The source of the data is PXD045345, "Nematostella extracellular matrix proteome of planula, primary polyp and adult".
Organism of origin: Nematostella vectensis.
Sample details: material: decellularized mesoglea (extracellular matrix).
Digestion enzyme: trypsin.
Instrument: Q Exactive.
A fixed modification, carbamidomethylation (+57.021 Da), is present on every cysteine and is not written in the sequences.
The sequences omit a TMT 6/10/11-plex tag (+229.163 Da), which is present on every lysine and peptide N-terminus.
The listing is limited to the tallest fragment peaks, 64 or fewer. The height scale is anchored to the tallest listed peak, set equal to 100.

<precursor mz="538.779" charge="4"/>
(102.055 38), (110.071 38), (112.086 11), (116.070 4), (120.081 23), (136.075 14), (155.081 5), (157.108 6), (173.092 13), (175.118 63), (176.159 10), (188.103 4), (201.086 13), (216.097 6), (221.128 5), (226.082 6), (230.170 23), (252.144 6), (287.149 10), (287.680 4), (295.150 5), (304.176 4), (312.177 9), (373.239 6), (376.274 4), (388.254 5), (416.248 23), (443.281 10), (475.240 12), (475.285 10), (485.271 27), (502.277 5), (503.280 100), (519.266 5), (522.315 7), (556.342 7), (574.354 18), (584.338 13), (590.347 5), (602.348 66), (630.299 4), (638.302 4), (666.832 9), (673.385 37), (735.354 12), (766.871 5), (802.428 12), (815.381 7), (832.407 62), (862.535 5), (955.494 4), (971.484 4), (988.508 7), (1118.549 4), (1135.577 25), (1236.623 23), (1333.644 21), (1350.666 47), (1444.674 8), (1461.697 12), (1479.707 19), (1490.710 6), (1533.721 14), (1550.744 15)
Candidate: WSVAENTFRPPYYHR
Match probability: 99%
Modified residues: only the fixed ones | Formula: C98[13C]4H143N26[15N]O25 | Share of listed intensity explained: 89% | Backbone bonds with an ion: 14 of 14 | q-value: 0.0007 | Protein match: Homogentisate 1,2-dioxygenase (NEMVEDRAFT_v1g239778, A7RPG9) | Location: 318-332 | Species: Nematostella vectensis | Precursor neutral mass: 2151.087 Da | Residues the ladder does not order: none
Assigned peaks: y1 at 175.118; y2 at 312.177; y3 at 475.240; y4 at 638.302; y5 at 735.354; y6 at 832.407; y7 at 988.508; y8 at 1135.577; y9 at 1236.623; y10 at 1350.666; y11 at 1479.707; y12 at 1550.744; b1 at 416.248; b2 at 503.280; b3 at 602.348; b4 at 673.385; b5 at 802.428; y1-H2O at 157.108; y2-NH3 at 295.150; y6-NH3 at 815.381; y7-NH3 at 971.484; y8-NH3 at 1118.549; y10-NH3 at 1333.644; y10-H2O²⁺ at 666.832; y11-H2O at 1461.697; y12-NH3 at 1533.721; y12-H2O²⁺ at 766.871; b2-H2O at 485.271; b3-H2O at 584.338; a1 at 388.254; a2 at 475.285; a3 at 574.354; int AE-CO at 173.092; int NT-CO at 188.103; int AE at 201.086; int NT at 216.097; int FR at 304.176; int TFRP at 502.277; int NTFR at 519.266; E immonium at 102.055; H immonium at 110.071; R-NH3 immonium at 112.086; F immonium at 120.081; Y immonium at 136.075; whole tag at 230.170